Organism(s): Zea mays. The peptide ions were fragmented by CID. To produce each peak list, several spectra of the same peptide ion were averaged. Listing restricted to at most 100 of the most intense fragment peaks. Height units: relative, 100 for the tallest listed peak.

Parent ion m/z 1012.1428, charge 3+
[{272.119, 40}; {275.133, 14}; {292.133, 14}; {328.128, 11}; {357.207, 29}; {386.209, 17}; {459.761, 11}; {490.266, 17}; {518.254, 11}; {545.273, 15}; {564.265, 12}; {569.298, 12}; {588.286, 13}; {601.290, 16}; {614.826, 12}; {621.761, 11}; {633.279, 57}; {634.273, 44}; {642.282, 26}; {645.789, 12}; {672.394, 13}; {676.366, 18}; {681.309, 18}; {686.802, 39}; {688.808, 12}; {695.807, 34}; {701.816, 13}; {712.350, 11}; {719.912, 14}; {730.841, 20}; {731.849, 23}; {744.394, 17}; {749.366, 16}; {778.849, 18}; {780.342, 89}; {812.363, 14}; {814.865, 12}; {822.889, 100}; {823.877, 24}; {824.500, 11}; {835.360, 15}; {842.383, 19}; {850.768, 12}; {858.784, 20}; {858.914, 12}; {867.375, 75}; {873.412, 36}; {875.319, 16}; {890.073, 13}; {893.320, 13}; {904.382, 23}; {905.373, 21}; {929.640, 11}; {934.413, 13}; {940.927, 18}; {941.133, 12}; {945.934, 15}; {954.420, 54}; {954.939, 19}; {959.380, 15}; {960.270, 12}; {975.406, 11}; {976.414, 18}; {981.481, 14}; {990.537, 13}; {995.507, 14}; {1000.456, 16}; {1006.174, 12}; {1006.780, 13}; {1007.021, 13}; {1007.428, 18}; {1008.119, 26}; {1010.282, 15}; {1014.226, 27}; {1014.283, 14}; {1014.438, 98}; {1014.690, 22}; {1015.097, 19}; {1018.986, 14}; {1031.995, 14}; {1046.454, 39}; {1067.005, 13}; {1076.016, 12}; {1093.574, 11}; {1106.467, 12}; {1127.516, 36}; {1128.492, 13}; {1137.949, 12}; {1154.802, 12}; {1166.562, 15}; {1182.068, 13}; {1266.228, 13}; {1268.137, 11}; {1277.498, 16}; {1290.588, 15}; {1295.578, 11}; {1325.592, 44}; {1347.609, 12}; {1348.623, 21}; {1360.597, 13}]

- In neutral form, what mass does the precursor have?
  Result 3033.407 Da; calc: (m/z − 1.00728) × 3.

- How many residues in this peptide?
  It has 29 residues.

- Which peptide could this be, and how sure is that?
  SSPIPC(cam)DFAAGSSLPSLGYIFSFGEDNAK
Conf.: 0.99
Competing matches: n/a

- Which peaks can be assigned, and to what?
  633.279 → y6
780.342 → y7
867.375 → y8
1014.438 → y9
1127.516 → y10
564.265 → y10++
1290.588 → y11
645.789 → y11++
1347.609 → y12
730.841 → y13++
822.889 → y15++
1325.592 → y25++
272.119 → b3
642.282 → b6
904.382 → b8
975.406 → b9
1046.454 → b10
1277.498 → b13
518.254 → int PSLGY
634.273 → y6 M+1
905.373 → b8 M+1

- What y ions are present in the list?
  y6, y7, y8, y9, y10, y11, y12, y13, y15 and y25.

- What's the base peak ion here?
  The signal at m/z 822.889 corresponds to y15++, namely the last 15 residues (PSLGYIFSFGEDNAK), charge 2+.